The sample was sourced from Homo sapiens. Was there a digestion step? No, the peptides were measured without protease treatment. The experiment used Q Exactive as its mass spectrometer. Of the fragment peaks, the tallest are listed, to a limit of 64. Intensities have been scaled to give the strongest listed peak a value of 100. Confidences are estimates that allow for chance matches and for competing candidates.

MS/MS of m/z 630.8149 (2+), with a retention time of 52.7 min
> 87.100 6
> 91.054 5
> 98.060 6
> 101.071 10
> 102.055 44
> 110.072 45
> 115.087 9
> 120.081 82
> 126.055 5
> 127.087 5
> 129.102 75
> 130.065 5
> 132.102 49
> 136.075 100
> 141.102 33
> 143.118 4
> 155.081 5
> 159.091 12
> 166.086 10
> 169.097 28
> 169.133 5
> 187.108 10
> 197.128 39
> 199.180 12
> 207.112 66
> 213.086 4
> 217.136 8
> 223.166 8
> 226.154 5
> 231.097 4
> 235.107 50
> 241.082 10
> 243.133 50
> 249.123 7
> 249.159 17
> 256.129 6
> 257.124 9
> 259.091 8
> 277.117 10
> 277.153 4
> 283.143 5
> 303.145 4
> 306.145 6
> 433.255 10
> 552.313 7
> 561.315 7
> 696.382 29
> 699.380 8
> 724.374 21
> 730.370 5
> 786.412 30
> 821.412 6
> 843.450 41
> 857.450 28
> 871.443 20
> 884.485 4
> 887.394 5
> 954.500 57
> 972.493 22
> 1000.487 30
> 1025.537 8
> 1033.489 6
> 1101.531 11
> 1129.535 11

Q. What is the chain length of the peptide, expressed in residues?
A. 9 residues in total.

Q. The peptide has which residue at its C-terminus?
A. Leucine or isoleucine (L/I)

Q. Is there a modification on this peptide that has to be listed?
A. Nope.

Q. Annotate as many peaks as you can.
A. 101.071 is imm(Q), 102.055 is imm(E), 120.081 is imm(F), 132.102 is y(1), 136.075 is imm(Y), 243.133 is y(2)-H2O, 249.159 is a(2), 277.153 is b(2), 433.255 is b(3), 561.315 is b(4), 696.382 is a(5), 724.374 is b(5), 843.450 is a(6), 871.443 is b(6), 972.493 is a(7), 1000.487 is b(7), 1101.531 is a(8), 1129.535 is b(8)

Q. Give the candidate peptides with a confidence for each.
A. LYRQYFEEI
Conf.: 0.99